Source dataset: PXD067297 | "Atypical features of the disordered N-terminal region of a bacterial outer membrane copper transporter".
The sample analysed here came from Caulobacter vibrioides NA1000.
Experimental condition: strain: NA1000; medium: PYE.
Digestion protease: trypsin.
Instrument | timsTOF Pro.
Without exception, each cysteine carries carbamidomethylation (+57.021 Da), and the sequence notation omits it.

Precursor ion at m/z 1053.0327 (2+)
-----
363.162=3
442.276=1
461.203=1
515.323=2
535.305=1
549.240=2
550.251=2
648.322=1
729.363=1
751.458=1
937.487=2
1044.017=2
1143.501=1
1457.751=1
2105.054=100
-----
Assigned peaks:
| m/z | ion |
|---|---|
| 515.323 | y4+ |
| 751.458 | y6+ |
| 1457.751 | y13+ |
| 363.162 | b3+ |
| 549.240 | b4+ |
| 648.322 | b5+ |
| 1044.017 | precursor-H2O++ |
| 2105.054 | precursor+ |
Rank 1: AYQWVDGSAYVNHVQLVR
Confidence: strong
Molecular formula: C96H141N27O27
Calculated mass: 2104.0490 Da
Intensity explained: 92%
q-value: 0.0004
Source protein: Fumarylacetoacetase superfamily protein (CCNA_02614, A0A0H3CB03)
Taxon: Caulobacter vibrioides
Precursor neutral mass: 2104.051 Da
Residues whose order the peaks leave open: A1-Q3, D6-N12, H13-V14, Q15-R18